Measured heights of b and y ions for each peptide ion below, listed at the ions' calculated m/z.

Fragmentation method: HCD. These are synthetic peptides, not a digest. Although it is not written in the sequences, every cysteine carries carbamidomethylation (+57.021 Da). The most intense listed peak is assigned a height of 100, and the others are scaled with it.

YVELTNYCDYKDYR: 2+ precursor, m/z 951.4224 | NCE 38
175.119/12 [y1] 263.139/43 [b2] 338.182/100 [y2] 392.182/20 [b3]
453.209/7 [y3] 505.266/1 [b4] 510.216/2 [y7^2] 581.304/4 [y4]
591.748/1 [y8^2] 606.313/1 [b5] 648.769/1 [y9^2] 699.293/1 [y10^2]
744.367/24 [y5] 755.835/1 [y11^2] 859.394/7 [y6] 1019.425/12 [y7]
1182.488/10 [y8] 1296.531/10 [y9] 1397.579/11 [y10] 1510.663/4 [y11]
1639.706/4 [y12]

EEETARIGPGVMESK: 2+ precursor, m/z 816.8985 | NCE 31
147.113/34 [y1] 234.145/100 [y2] 259.092/15 [b2] 363.187/30 [y3]
494.228/50 [y4] 570.288/9 [b11^2] 623.335/21 [y12^2] 650.318/7 [y6]
687.856/29 [y13^2] 716.321/32 [b6] 747.371/22 [y7] 752.377/24 [y14^2]
804.392/35 [y8] 829.405/24 [b7] 886.427/20 [b8] 917.476/18 [y9]
1040.501/10 [b10] 1073.577/8 [y10] 1139.569/48 [b11] 1144.614/13 [y11]
1270.610/32 [b12] 1374.705/9 [y13] 1399.652/70 [b13] 1486.684/22 [b14]

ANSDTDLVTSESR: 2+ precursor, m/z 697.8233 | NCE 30
175.119/7 [y1] 186.087/34 [b2] 262.151/16 [y2] 273.119/9 [b3]
388.146/6 [b4] 391.194/7 [y3] 478.226/26 [y4] 489.194/4 [b5]
579.273/100 [y5] 604.221/4 [b6] 662.305/1 [y12^2] 678.342/75 [y6]
717.305/4 [b7] 791.426/41 [y7] 816.373/4 [b8] 906.453/46 [y8]
1007.500/39 [y9] 1122.527/28 [y10] 1209.559/43 [y11]

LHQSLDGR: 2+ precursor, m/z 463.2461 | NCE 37
175.119/33 [y1] 232.140/100 [y2] 251.150/75 [b2] 347.167/5 [y3]
379.209/5 [b3] 406.704/28 [y7^2] 460.251/4 [y4] 547.283/46 [y5]
675.342/67 [y6]

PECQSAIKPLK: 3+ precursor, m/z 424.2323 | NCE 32
147.113/51 [y1] 227.103/23 [b2] 260.197/13 [y2] 299.718/3 [y5^2]
357.250/100 [y3] 387.133/24 [b3] 485.345/40 [y4] 506.250/10 [b9^2]
515.192/26 [b4] 522.797/13 [y9^2] 587.318/9 [y10^2] 598.429/24 [y5]
602.224/12 [b5] 669.466/13 [y6] 673.261/12 [b6] 756.498/17 [y7]
786.345/9 [b7] 884.556/6 [y8]

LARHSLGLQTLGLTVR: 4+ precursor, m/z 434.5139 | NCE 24
175.119/3 [y1] 185.128/11 [b2] 188.121/1 [y3^2] 244.663/2 [y4^2]
273.174/1 [y5^2] 274.187/3 [y2] 326.194/2 [b9^3] 329.716/2 [y6^2]
359.877/3 [b10^3] 368.217/3 [b7^2] 375.235/21 [y3] 424.759/11 [b8^2]
444.269/6 [y8^2] 478.288/1 [b4] 487.956/1 [b14^3] 488.319/7 [y4]
488.788/40 [b9^2] 517.642/2 [y14^3] 529.322/1 [y10^2] 539.312/58 [b10^2]
541.321/1 [y15^3] 545.341/100 [y5] 565.320/1 [b5] 585.864/1 [y11^2]
595.854/4 [b11^2] 624.365/12 [b12^2] 658.425/5 [y6] 678.405/2 [b6]
680.907/1 [b13^2] 735.426/2 [b7] 759.472/2 [y7] 848.510/4 [b8]
887.531/1 [y8] 976.569/1 [b9]

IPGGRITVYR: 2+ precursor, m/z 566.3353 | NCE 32
175.119/86 [y1] 211.144/7 [b2] 338.182/6 [y2] 397.748/2 [b8^2]
432.756/3 [y7^2] 437.251/3 [y3] 461.267/10 [y8^2] 479.279/4 [b9^2]
481.288/10 [b5] 509.793/100 [y9^2] 538.298/15 [y4] 651.382/24 [y5]
695.420/3 [b7] 794.488/11 [b8] 921.526/4 [y8] 957.552/38 [b9]
1018.579/3 [y9]

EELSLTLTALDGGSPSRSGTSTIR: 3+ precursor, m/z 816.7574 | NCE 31
175.119/13 [y1] 259.092/47 [b2] 288.203/1 [y2] 372.177/10 [b3]
459.209/8 [b4] 531.289/4 [y10^2] 572.293/2 [b5] 574.805/2 [y11^2]
603.315/4 [y12^2] 631.826/72 [y13^2] 673.340/2 [b6] 689.339/19 [y14^2]
721.384/2 [y7] 745.882/28 [y15^2] 781.400/40 [y16^2] 831.924/85 [y17^2]
888.466/61 [y18^2] 938.990/100 [y19^2] 995.532/29 [y20^2] 1039.048/46 [y21^2]
1095.590/15 [y22^2]

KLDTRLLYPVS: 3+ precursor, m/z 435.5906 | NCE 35
106.050/42 [y1] 205.118/1 [y2] 242.186/2 [b2] 302.171/1 [y3]
307.685/2 [b5^2] 357.213/3 [b3] 364.227/5 [b6^2] 420.769/42 [b7^2]
424.255/1 [y7^2] 502.300/100 [b8^2] 550.827/18 [b9^2] 600.361/2 [b10^2]
614.362/2 [b5] 727.446/2 [b6] 840.530/8 [b7] 847.504/2 [y7]
1003.594/8 [b8]

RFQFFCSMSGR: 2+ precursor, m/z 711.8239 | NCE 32
175.119/67 [y1] 232.140/14 [y2] 319.172/13 [y3] 363.690/10 [b5^2]
432.235/11 [b3] 450.213/16 [y4] 537.245/13 [y5] 579.304/21 [b4]
726.372/31 [b5] 844.344/32 [y7] 886.403/19 [b6] 973.435/35 [b7]
991.412/31 [y8] 1104.475/36 [b8] 1119.471/46 [y9] 1191.507/27 [b9]
1248.529/33 [b10] 1266.539/100 [y10]

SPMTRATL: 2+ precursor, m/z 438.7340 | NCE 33
132.102/7 [y1] 185.092/12 [b2] 233.150/3 [y2] 287.144/1 [b5^2]
316.133/1 [b3] 322.663/1 [b6^2] 346.692/1 [y6^2] 395.218/39 [y7^2]
417.180/1 [b4] 460.288/5 [y4] 561.336/52 [y5] 573.281/2 [b5]
644.318/2 [b6] 692.376/100 [y6] 745.366/2 [b7] 789.429/13 [y7]

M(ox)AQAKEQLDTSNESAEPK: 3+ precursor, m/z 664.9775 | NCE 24
147.113/9 [y1] 219.080/27 [b2] 244.166/100 [y2] 347.138/24 [b3]
373.208/12 [y3] 402.189/32 [b7^2] 418.175/20 [b4] 431.201/9 [y8^2]
444.245/10 [y4] 458.731/34 [b8^2] 481.725/22 [y9^2] 516.245/73 [b9^2]
531.277/47 [y5] 566.769/33 [b10^2] 610.285/12 [b11^2] 660.320/51 [y6]
774.363/62 [y7] 788.378/13 [y14^2] 803.372/40 [b7] 823.897/37 [y15^2]
861.395/66 [y8] 887.926/39 [y16^2] 916.456/21 [b8] 923.445/23 [y17^2]
962.443/71 [y9] 1031.483/13 [b9] 1077.469/66 [y10]

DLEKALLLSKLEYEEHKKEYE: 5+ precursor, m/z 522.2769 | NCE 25
148.060/19 [y1] 229.118/6 [b2] 335.692/3 [b6^2] 417.211/1 [y6^2]
448.776/4 [b8^2] 481.733/10 [y7^2] 506.292/29 [b13^3] 557.293/7 [b5]
571.277/28 [y13^3] 608.972/100 [y14^3] 646.667/29 [y15^3] 670.377/11 [b6]
708.040/4 [y17^3] 748.849/2 [y11^2] 783.461/2 [b7] 896.545/3 [b8]